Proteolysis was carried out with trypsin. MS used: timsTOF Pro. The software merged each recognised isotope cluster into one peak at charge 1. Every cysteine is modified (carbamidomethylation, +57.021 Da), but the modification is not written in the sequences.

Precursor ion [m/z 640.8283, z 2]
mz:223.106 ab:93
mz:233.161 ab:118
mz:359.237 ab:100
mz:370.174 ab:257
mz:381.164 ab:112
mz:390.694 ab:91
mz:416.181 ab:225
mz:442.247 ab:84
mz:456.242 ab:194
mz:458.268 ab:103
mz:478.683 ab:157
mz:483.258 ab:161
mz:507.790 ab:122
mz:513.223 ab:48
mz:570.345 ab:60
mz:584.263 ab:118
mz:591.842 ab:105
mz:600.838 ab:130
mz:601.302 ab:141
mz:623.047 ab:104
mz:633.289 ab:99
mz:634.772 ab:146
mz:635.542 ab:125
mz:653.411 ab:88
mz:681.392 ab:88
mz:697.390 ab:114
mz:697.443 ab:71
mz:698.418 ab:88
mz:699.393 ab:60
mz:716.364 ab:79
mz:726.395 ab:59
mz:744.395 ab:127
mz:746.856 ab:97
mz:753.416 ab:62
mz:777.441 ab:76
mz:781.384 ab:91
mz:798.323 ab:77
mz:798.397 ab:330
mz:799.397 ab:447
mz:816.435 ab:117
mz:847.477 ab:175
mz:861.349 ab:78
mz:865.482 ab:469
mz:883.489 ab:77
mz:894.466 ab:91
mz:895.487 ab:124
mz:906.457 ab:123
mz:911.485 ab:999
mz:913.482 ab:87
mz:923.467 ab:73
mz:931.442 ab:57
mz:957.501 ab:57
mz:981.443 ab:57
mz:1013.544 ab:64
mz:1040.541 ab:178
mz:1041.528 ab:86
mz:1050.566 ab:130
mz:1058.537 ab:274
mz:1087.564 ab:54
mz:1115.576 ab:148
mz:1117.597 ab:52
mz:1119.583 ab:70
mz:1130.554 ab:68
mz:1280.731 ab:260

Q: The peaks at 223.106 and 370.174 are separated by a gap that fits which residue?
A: The interval measures 147.068 and matches phenylalanine (F), residue mass 147.068.

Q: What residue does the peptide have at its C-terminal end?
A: Phenylalanine [F].

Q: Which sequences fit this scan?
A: TEGGAPAK(+86.04)LFGF (good, 90%)

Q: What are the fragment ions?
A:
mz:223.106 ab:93 [y2]
mz:233.161 ab:118 [?]
mz:359.237 ab:100 [?]
mz:370.174 ab:257 [y3]
mz:381.164 ab:112 [?]
mz:390.694 ab:91 [b8-18^2]
mz:416.181 ab:225 [b5]
mz:442.247 ab:84 [?]
mz:456.242 ab:194 [b9^2]
mz:458.268 ab:103 [?]
mz:478.683 ab:157 [?]
mz:483.258 ab:161 [y4]
mz:507.790 ab:122 [?]
mz:513.223 ab:48 [b6]
mz:570.345 ab:60 [?]
mz:584.263 ab:118 [b7]
mz:591.842 ab:105 [?]
mz:600.838 ab:130 [?]
mz:601.302 ab:141 [?]
mz:623.047 ab:104 [?]
mz:633.289 ab:99 [?]
mz:634.772 ab:146 [?]
mz:635.542 ab:125 [?]
mz:653.411 ab:88 [?]
mz:681.392 ab:88 [?]
mz:697.390 ab:114 [y5]
mz:697.443 ab:71 [?]
mz:698.418 ab:88 [?]
mz:699.393 ab:60 [?]
mz:716.364 ab:79 [?]
mz:726.395 ab:59 [?]
mz:744.395 ab:127 [?]
mz:746.856 ab:97 [?]
mz:753.416 ab:62 [?]
mz:777.441 ab:76 [?]
mz:781.384 ab:91 [b8-17]
mz:798.323 ab:77 [?]
mz:798.397 ab:330 [b8]
mz:799.397 ab:447 [?]
mz:816.435 ab:117 [?]
mz:847.477 ab:175 [?]
mz:861.349 ab:78 [?]
mz:865.482 ab:469 [y7]
mz:883.489 ab:77 [a9]
mz:894.466 ab:91 [b9-17]
mz:895.487 ab:124 [?]
mz:906.457 ab:123 [?]
mz:911.485 ab:999 [b9]
mz:913.482 ab:87 [?]
mz:923.467 ab:73 [?]
mz:931.442 ab:57 [?]
mz:957.501 ab:57 [?]
mz:981.443 ab:57 [?]
mz:1013.544 ab:64 [?]
mz:1040.541 ab:178 [b10-18]
mz:1041.528 ab:86 [b10-17]
mz:1050.566 ab:130 [y10]
mz:1058.537 ab:274 [b10]
mz:1087.564 ab:54 [?]
mz:1115.576 ab:148 [b11]
mz:1117.597 ab:52 [?]
mz:1119.583 ab:70 [?]
mz:1130.554 ab:68 [?]
mz:1280.731 ab:260 [?]

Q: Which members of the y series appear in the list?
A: y2, y3, y4, y5, y7 and y10.

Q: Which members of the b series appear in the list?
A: b5, b6, b7, b8, b9, b10 and b11.

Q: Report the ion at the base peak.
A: It is b9 at m/z 911.485: the first 9 residues (TEGGAPAKL), charge 1+.

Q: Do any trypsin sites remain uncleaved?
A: The peptide contains none.